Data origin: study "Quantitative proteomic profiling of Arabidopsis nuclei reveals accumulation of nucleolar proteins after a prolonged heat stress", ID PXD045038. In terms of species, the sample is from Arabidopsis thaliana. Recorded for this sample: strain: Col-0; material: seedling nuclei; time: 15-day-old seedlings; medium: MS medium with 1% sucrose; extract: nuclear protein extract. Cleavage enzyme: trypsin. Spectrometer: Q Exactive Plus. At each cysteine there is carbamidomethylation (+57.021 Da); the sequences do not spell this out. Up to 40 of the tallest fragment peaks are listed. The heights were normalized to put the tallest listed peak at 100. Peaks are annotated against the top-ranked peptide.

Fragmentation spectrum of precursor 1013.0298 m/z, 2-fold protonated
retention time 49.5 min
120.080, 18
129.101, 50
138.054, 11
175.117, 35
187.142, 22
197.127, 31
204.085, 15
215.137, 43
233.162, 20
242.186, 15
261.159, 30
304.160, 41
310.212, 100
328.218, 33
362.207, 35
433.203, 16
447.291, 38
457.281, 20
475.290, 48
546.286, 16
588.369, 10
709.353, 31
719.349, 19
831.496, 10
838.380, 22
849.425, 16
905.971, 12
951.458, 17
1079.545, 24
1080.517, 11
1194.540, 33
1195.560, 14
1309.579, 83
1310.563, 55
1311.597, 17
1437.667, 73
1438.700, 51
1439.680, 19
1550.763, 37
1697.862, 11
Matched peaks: 175.117 [y1 +R]; 304.160 [y2 +E]; 433.203 [y3 +E]; 546.286 [y4 +L]; 709.353 [y5 +Y]; 838.380 [y6 +E]; 1079.545 [y8 +QL]; 1194.540 [y9 +D]; 1309.579 [y10 +D]; 1437.667 [y11 +K]; 719.349 [y11++]; 1550.763 [y12 +L]; 1697.862 [y13 +F]; 849.425 [y13++]; 905.971 [y14++ +L]; 215.137 [b2 +IT]; 328.218 [b3 +L]; 475.290 [b4 +F]; 588.369 [b5 +L]; 831.496 [b7 +KD]; 197.127 [b2-H2O]; 310.212 [b3-H2O]; 457.281 [b4-H2O]; 187.142 [a2]; 233.162 [LF-CO internal]; 242.186 [LK internal]; 261.159 [LF internal]; 362.207 [TLF internal]; 120.080 [immonium F]
Ranked matches:
1) ITLFLKDDQLEYLEER (confidence 99%)
Modified residues: none; Monoisotopic mass: 2024.0466 Da; Mass error: -0.8 ppm; Intensity explained: 75%; Backbone bonds with an ion: 13 of 15; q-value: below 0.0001; Observed mass: 2024.045 Da